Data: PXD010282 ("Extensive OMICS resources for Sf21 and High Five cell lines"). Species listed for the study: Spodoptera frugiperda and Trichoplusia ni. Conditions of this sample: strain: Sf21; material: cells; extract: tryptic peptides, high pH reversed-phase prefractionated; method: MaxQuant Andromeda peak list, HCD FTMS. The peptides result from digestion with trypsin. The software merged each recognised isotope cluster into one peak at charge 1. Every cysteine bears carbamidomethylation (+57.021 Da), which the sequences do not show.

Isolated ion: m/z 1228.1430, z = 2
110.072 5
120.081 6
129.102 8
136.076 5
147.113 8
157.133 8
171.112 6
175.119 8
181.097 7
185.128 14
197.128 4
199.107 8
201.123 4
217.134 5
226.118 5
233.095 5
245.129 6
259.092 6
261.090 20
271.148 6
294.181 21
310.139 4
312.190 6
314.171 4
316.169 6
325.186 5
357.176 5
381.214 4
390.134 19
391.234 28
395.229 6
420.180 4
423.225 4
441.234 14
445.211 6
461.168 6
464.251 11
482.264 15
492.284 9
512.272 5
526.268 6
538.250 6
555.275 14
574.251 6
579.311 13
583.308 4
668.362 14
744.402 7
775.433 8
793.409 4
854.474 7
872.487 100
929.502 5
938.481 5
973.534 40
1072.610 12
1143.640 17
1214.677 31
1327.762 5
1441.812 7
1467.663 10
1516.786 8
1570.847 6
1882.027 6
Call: AIMEEPTLENIAAVTPPVSTPFK
How sure: 0.99
Calculated mass: 2454.2716 Da | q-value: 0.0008 | Protein's organism: Spodoptera frugiperda | Observed mass: 2454.271 Da
Ion assignments:
y1	147.113
y2	294.181
y3	391.234
y4	492.284
y5	579.311
y7	775.433
y8	872.487
y9	973.534
y10	1072.610
y11	1143.640
y12	1214.677
y13	1327.762
y14	1441.812
y15	1570.847
y18	1882.027
b2	185.128
b3	316.169
b4	445.211
b5	574.251
y1-H2O	129.102
y8-H2O	854.474
a2	157.133
internal AV	171.112
internal PT-H2O	181.097
internal PV	197.128
internal PT	199.107
internal VT	201.123
internal ME-CO	233.095
internal IM	245.129
internal EE	259.092
internal ME	261.090
internal PTL	312.190
internal LEN	357.176
internal PPVS	381.214
internal MEE	390.134
internal VTPP	395.229
internal EPTL	441.234
internal PPVST	482.264
internal PTLEN	555.275
internal PTLENI	668.362
imm(F)	120.081